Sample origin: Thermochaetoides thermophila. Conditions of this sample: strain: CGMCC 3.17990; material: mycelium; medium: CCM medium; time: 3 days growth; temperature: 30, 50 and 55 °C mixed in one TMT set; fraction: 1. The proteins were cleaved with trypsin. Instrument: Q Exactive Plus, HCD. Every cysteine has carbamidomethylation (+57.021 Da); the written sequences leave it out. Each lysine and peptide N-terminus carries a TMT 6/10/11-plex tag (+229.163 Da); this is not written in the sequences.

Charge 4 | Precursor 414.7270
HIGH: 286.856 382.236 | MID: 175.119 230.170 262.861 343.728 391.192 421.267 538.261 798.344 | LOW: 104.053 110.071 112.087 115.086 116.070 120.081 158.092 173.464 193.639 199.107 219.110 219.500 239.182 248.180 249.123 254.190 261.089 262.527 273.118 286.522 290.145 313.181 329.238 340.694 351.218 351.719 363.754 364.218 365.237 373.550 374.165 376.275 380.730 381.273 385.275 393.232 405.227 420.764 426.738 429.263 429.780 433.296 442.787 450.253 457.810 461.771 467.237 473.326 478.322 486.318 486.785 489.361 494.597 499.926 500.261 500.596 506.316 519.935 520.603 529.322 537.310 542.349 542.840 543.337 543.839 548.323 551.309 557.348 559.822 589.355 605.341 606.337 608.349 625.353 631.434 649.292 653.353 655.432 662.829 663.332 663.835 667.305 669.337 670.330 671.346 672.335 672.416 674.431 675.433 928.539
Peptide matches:
* RKDMEFTDR	99%
Calculated monoisotopic mass: 1654.8867 Da | Error: -4.7 ppm | Explained intensity: 42% | Bond coverage: 7 of 8 | From protein: coproporphyrinogen oxidase (CTHT_0005000, G0RY10) | Protein's organism: Chaetomium thermophilum
Interpreted peaks:
ion	m/z
M immonium	104.05
R-NH3 immonium	112.09
F immonium	120.08
y_1-NH3	158.09
y_1	175.12
b_1^2+	193.64
cleaved tag	230.17
y_2-NH3	273.12
b_3^3+	286.86
y_2	290.15
b_2-NH3^2+	363.75
b_5^3+	373.55
y_3-NH3	374.17
y_3	391.19
b_3-NH3^2+	421.27
b_3^2+	429.78
b_4-NH3^2+	486.79
b_8^3+	494.60
y_4	538.26
b_5-NH3^2+	551.31
b_5^2+	559.82
y_5-H2O	649.29
y_5	667.31
y_6	798.34